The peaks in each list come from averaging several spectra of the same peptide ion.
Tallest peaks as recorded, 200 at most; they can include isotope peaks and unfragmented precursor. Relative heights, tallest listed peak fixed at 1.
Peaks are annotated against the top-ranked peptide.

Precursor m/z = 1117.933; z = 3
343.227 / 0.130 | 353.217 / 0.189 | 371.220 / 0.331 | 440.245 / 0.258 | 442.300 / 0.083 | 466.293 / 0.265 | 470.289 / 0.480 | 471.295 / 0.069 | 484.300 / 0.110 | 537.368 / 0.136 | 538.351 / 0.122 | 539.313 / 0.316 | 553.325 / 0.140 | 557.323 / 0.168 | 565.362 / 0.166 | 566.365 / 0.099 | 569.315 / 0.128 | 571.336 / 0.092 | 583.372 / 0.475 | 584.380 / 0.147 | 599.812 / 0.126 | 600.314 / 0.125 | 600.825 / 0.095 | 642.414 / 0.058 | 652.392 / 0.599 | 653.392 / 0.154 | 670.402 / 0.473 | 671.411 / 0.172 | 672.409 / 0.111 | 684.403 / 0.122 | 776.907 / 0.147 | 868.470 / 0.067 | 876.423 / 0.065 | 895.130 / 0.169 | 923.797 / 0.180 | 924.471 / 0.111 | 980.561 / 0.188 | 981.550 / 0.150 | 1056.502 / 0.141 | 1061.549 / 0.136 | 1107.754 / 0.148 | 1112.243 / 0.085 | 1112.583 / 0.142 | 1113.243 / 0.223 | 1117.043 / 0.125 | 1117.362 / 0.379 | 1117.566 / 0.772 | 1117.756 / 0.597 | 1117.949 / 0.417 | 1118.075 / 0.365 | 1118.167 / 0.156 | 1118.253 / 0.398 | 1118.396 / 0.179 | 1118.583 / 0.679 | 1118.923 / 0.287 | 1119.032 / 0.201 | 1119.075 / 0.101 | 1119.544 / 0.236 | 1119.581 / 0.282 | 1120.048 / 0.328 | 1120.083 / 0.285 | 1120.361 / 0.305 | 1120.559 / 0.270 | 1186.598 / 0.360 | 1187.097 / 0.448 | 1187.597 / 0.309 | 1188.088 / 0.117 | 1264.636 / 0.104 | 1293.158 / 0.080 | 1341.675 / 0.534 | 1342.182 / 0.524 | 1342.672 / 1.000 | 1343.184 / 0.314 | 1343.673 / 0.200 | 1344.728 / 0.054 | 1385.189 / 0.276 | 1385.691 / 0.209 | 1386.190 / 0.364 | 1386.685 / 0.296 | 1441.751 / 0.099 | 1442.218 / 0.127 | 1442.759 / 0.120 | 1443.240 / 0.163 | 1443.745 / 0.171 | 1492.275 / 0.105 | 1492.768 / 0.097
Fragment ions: 343.227 = a4, 353.217 = b4-H2O, 371.220 = b4, 442.300 = a5, 470.289 = b5, 471.295 = b5 iso1, 565.362 = b6-H2O, 566.365 = b6-H2O iso1, 583.372 = b6, 584.380 = b6 iso1, 599.812 = y11++, 600.314 = y11++ iso1, 600.825 = y11++ iso2, 642.414 = a7, 652.392 = b7-H2O, 653.392 = b7-H2O iso1, 670.402 = b7, 671.411 = b7 iso1, 672.409 = b7 iso2, 876.423 = y8, 980.561 = b10, 981.550 = b10 iso1, 1112.243 = parent-NH3+++, 1112.583 = parent-NH3+++ iso1, 1186.598 = y22++, 1187.097 = y22++ iso1, 1187.597 = y22++ iso2, 1188.088 = y22++ iso3, 1293.158 = y24++, 1341.675 = y25++, 1342.182 = y25++ iso1, 1342.672 = y25++ iso2, 1343.184 = y25++ iso3, 1385.189 = y26++, 1385.691 = y26++ iso1, 1386.190 = y26++ iso2, 1386.685 = y26++ iso3, 1441.751 = y27++
Candidates, best first:
1. VASIVLSPNVPGQIFMGVMVNPPKPGDISYPK - 0.90
Calculated monoisotopic mass: 3350.7771 Da; Matched intensity: 47%

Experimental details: Source species: Zea mays. These are CID spectra.